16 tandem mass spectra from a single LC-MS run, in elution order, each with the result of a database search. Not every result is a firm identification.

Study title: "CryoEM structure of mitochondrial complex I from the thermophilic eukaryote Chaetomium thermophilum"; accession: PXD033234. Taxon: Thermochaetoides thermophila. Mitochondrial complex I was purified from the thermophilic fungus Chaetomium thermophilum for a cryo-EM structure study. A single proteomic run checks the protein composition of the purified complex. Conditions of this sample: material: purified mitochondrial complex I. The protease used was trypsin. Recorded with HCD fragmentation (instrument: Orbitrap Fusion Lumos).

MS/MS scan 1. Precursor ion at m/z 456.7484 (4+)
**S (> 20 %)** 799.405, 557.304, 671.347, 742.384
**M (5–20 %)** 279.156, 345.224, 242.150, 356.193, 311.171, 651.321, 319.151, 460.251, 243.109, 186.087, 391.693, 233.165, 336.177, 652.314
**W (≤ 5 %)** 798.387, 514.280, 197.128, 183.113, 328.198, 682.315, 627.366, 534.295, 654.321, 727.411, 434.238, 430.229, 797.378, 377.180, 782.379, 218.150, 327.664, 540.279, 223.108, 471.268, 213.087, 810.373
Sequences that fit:
* RPM(+15.99)IIVGSGVTEHPDAK isolated at M+1, probability 0.30
Identified fragments:
- y2, 218.150
- y4, 430.229
- b4, 514.280
- b5, 627.366
- y7, 797.378
- y7 iso1, 798.387

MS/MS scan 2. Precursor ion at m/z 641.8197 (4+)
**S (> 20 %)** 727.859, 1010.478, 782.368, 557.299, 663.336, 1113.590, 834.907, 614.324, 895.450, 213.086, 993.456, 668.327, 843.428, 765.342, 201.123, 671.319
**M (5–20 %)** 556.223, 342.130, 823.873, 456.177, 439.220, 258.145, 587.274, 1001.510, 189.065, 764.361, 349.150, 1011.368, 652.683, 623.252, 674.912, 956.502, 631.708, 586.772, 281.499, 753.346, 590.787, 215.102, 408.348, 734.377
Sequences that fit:
* TGKDGQGKIDLPDEVDLNTQYEK isolated at M+1, probability 0.90
Mods: none
Formula: C109H175N29O42
Cleavages seen: 9 of 22
Organism: Chaetomium thermophilum
Identified fragments:
- int. PD, 213.086
- int. VD, 215.102
- y2-H2O, 258.145
- int. PDE, 342.130
- y3, 439.220
- int. PDEVD, 556.223
- b11++, 557.299
- b6, 587.274
- b13++, 663.336
- y5, 668.327
- b14++, 727.859
- y6-H2O, 764.361
- y6-NH3, 765.342
- y6, 782.368
- b16++, 834.907
- y7, 895.450
- y8-NH3, 993.456
- y8, 1010.478
- b11, 1113.590

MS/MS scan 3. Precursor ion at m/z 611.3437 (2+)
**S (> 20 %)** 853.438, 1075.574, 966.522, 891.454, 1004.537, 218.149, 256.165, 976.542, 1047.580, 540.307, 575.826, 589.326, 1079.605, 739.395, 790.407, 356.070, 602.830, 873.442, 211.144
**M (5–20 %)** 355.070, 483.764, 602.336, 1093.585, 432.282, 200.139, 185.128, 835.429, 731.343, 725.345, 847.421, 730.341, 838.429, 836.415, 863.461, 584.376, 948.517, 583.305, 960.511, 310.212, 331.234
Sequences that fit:
* AALLNGVETLAK with a sodium ion in place of a proton (+21.982 Da) (unlocalised), probability 0.90
Organism: Chaetomium thermophilum
Identified fragments:
- int. AL, 185.128
- y2-H2O, 200.139
- y2, 218.149
- b3, 256.165
- y3, 331.234
- y4, 432.282
- y9++, 483.764
- y11++, 575.826
- y5, 583.305
- parent-H2O++, 602.336
- parent-NH3++, 602.830
- y7, 739.395
- b8, 790.407
- y8-H2O, 835.429
- y8-NH3, 836.415
- y8, 853.438
- a9, 863.461
- b9-H2O, 873.442
- b9, 891.454
- y9-H2O, 948.517
- y9, 966.522
- a10, 976.542
- b10, 1004.537
- a11, 1047.580
- b11, 1075.574
- y10, 1079.605

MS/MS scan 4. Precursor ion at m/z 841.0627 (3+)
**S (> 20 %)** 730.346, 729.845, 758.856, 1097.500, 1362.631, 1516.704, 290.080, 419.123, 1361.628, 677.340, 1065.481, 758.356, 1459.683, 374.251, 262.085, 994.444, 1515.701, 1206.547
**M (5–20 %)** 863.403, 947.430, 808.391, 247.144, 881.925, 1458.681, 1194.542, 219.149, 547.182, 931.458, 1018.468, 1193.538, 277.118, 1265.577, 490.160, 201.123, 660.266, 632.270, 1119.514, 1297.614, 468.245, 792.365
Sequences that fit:
* C(+57.02)EEAGIVFVGPPAQAMADMGDKAR isolated at M+1, probability 0.99
Mods: carbamidomethylation on C1
Formula: C106H170N30O35S3
Cleavages seen: 15 of 23
Organism: Chaetomium thermophilum
Identified fragments:
- int. VF-CO, 219.149
- int. VF, 247.144
- a2, 262.085
- b2, 290.080
- y3, 374.251
- b3, 419.123
- b4, 490.160
- b5, 547.182
- a6, 632.270
- b6, 660.266
- y6, 677.340
- y14++, 729.845
- y14++ iso1, 730.346
- y15++, 758.356
- y15++ iso1, 758.856
- y7, 792.365
- y8, 863.403
- y9, 994.444
- y10, 1065.481
- y11, 1193.538
- y11 iso1, 1194.542
- y13, 1361.628
- y13 iso1, 1362.631
- y14, 1458.681
- y14 iso1, 1459.683
- y15, 1515.701
- y15 iso1, 1516.704

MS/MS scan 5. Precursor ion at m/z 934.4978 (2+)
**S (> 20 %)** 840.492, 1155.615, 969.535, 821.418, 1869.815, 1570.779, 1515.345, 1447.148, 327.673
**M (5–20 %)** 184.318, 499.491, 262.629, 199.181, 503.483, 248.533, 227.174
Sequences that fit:
* LLAN(+0.98)GDKWEPELAAAIR, probability 0.90
Mods: deamidation on N4
Formula: C84H134N22O26
Precursor error: -1.6 ppm
Cleavages seen: 5 of 16
Organism: Chaetomium thermophilum
Identified fragments:
- a2, 199.181
- b2, 227.174
- y15++, 821.418
- y8, 840.492
- y9, 969.535
- y10, 1155.615
- y14, 1570.779

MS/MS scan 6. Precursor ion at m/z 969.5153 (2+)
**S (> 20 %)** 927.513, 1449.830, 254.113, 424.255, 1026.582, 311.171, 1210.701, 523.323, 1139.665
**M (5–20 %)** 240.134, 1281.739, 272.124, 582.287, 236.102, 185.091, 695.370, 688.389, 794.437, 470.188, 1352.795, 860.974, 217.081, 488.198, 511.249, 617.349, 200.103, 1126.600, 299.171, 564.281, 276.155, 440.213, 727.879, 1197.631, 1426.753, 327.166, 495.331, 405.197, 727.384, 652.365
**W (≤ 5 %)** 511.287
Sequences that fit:
* SEPSSPAAAIVPAAALVEEK isolated at M+1, probability 0.99
Mods: none
Formula: C85H141N21O30
Cleavages seen: 11 of 19
Organism: Chaetomium thermophilum
Identified fragments:
- int. PS, 185.091
- b2, 217.081
- int. PAA, 240.134
- int. PSS-H2O, 254.113
- int. PSS, 272.124
- y2, 276.155
- int. PAAA, 311.171
- int. SPAA, 327.166
- y3, 405.197
- int. PAAAI, 424.255
- int. PSSPA, 440.213
- b5-H2O, 470.188
- b5, 488.198
- int. PSSPAA, 511.249
- int. PAAAIV, 523.323
- y5, 617.349
- y6, 688.389
- y18++, 860.974
- y9, 927.513
- y10, 1026.582
- y11, 1139.665
- y12, 1210.701
- y13, 1281.739
- y15, 1449.830

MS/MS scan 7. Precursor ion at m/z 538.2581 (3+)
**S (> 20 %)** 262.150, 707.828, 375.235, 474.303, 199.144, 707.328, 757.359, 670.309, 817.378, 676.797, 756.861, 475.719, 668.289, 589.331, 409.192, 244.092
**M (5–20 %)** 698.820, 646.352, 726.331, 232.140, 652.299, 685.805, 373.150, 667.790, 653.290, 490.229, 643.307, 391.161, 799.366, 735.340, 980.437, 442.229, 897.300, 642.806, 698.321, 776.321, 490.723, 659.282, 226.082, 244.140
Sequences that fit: no confident match

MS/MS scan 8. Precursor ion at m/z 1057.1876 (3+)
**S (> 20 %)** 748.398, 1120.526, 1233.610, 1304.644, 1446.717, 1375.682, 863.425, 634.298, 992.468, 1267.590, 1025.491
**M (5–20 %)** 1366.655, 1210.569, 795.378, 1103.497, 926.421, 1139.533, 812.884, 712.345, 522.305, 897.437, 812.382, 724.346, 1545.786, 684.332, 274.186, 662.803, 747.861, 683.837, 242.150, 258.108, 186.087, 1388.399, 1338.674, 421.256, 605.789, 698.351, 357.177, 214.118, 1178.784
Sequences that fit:
* C(+57.02)VVVHEAMVNAGVGAEVAAAIQEDPETFVR isolated at M+1, probability 0.99
Mods: carbamidomethylation on C1
Formula: C136H218N38O45S2
Cleavages seen: 22 of 29
Organism: Chaetomium thermophilum
Identified fragments:
- int. NA, 186.087
- int. VN, 214.118
- int. IQ, 242.150
- int. QE, 258.108
- y2, 274.186
- int. VGAE, 357.177
- y3, 421.256
- y4, 522.305
- b11++, 605.789
- b12++, 634.298
- b13++, 683.837
- b14++, 712.345
- b6, 724.346
- b15++, 747.861
- y6, 748.398
- b7, 795.378
- b16++, 812.382
- b16++ iso1, 812.884
- y7, 863.425
- b18++, 897.437
- b8, 926.421
- y8, 992.468
- b9, 1025.491
- y9-NH3, 1103.497
- y9, 1120.526
- b10, 1139.533
- b11, 1210.569
- y10, 1233.610
- b12, 1267.590
- y11, 1304.644
- b13, 1366.655
- y12, 1375.682
- y13, 1446.717
- y14, 1545.786

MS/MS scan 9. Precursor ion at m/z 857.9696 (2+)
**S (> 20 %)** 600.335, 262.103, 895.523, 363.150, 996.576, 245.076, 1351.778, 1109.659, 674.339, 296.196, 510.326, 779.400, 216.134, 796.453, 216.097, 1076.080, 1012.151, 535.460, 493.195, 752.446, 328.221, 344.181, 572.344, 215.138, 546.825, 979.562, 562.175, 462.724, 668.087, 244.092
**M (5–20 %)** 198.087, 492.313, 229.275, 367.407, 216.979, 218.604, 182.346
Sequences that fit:
* SKLGDVPVVTLLETNE isolated at M+1, probability 0.99
Mods: none
Formula: C75H128N18O27
Cleavages seen: 8 of 15
Organism: Chaetomium thermophilum
Identified fragments:
- int. TN-H2O, 198.087
- int. TL, 215.138
- int. TN, 216.097
- b2, 216.134
- y2-H2O, 244.092
- y2-NH3, 245.076
- y2, 262.103
- int. VPV, 296.196
- int. TLL, 328.221
- int. LET, 344.181
- y3, 363.150
- int. PVVTL, 510.326
- b6, 600.335
- b8, 796.453
- b9, 895.523
- b10, 996.576
- b11, 1109.659
- b13, 1351.778

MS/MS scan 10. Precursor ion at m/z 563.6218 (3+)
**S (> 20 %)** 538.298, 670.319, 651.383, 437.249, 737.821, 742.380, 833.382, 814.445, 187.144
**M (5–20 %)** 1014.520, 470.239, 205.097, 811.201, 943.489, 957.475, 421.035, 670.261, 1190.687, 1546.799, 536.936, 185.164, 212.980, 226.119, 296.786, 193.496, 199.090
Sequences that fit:
* GFPPQFAEYLTYVR isolated at M+1, probability 0.99
Mods: none
Formula: C82H114N18O21
Cleavages seen: 7 of 13
Organism: Chaetomium thermophilum
Identified fragments:
- b2, 205.097
- int. PQ, 226.119
- y3, 437.249
- int. FPPQ, 470.239
- y4, 538.298
- y5, 651.383
- int. PPQFAE, 670.319
- y12++, 742.380
- y6, 814.445
- y7, 943.489
- y8, 1014.520

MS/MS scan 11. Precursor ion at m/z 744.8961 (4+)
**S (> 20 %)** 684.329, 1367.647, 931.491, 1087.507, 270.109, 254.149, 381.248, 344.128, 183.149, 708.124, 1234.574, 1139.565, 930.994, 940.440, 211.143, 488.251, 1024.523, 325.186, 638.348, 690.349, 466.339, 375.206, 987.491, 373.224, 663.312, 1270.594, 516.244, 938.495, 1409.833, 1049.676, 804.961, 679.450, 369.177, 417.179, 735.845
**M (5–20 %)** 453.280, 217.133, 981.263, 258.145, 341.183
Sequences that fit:
* FPGDVFPNLKPLLGLPMDSAEVKEYAK isolated at M+1, probability 0.90
Mods: none
Formula: C139H215N31O39S
Cleavages seen: 10 of 26
Organism: Chaetomium thermophilum
Identified fragments:
- a2, 217.133
- int. PGD, 270.109
- int. PNL, 325.186
- int. PMD, 344.128
- int. PGDV, 369.177
- int. PLLG, 381.248
- b4, 417.179
- int. PNLK, 453.280
- a5, 488.251
- b5, 516.244
- y5, 638.348
- b6, 663.312
- y12++, 684.329
- b15++, 804.961
- y17++, 930.994
- y17++ iso1, 931.491
- b9, 987.491
- y9, 1024.523
- y10, 1139.565
- y11, 1270.594
- y12, 1367.647

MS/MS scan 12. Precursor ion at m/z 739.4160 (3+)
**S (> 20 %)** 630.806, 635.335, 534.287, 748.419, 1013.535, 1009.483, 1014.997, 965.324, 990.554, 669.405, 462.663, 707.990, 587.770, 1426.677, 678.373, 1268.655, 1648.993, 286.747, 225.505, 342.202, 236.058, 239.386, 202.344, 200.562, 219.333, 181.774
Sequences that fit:
* TRQAVITNELVEIITGATASK isolated at M+1, probability 0.90
Mods: none
Formula: C95H167N27O33
Cleavages seen: 6 of 20
Organism: Chaetomium thermophilum
Identified fragments:
- int. ELV, 342.202
- y6, 534.287
- y7, 635.335
- b6, 669.405
- y8, 748.419
- y10, 990.554
- b9, 1013.535

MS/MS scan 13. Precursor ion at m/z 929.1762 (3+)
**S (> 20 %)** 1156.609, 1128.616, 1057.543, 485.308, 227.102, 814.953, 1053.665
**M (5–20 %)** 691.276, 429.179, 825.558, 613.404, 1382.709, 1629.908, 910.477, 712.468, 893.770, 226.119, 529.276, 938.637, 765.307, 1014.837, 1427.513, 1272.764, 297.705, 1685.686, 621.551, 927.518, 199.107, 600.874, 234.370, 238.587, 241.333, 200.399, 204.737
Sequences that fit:
* NSTGPRPSLFVPEMAFDLLVKPQIK isolated at M+1, probability 0.90
Mods: none
Formula: C128H206N32O35S
Cleavages seen: 11 of 24
Organism: Chaetomium thermophilum
Identified fragments:
- int. PE-CO, 199.107
- int. PQ, 226.119
- int. PE, 227.102
- int. PEMA, 429.179
- y4, 485.308
- b10++, 529.276
- y10++, 600.874
- y5, 613.404
- int. PEMAFD, 691.276
- y6, 712.468
- y14++, 814.953
- y7, 825.558
- b9, 910.477
- y8, 938.637
- y9, 1053.665
- b10, 1057.543
- a11, 1128.616
- b11, 1156.609
- b13, 1382.709

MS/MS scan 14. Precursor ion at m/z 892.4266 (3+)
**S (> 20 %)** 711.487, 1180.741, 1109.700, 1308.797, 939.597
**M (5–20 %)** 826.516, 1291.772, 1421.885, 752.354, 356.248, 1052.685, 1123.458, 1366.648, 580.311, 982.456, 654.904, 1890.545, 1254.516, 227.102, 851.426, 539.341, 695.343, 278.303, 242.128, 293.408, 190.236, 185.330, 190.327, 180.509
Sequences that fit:
* AILNGEGDDLPEAAFYM(+15.99)VGDFQSAK isolated at M+1, probability 0.55
Identified fragments:
- y5, 580.311
- y6, 695.343
- y7, 752.354
- y8, 851.426
- b14, 1366.648

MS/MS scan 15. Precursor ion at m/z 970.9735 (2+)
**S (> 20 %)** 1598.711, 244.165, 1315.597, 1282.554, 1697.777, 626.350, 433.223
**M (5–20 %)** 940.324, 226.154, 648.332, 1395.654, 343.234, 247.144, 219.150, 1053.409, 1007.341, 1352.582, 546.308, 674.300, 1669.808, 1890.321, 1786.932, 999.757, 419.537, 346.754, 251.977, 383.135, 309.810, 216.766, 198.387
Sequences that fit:
* FVWLLGADEFDPADVPK with a sodium ion in place of a proton (+21.982 Da); the site is not settled, probability 0.40
Identified fragments:
- a2, 219.150
- y2-H2O, 226.154
- y2, 244.165
- b2, 247.144
- y3, 343.234
- b3, 433.223
- b4, 546.308
- y6, 626.350
- y12, 1282.554
- b11, 1315.597
- b14, 1598.711
- b15, 1697.777

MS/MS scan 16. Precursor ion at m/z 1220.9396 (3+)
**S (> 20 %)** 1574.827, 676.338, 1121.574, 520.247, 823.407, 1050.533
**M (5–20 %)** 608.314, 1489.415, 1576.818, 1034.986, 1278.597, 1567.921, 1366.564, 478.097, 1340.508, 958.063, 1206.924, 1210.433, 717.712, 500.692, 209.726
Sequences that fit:
* SLHAAQPGADSSGVESLFETTPGTVVANLFGVGSSGGR isolated at M+1, probability 0.60
Identified fragments:
- y6, 520.247
- b6, 608.314
- y8, 676.338
- y9, 823.407
- b21-NH3++, 1034.986
- y11, 1050.533
- y12, 1121.574
- b14, 1278.597
- y17, 1574.827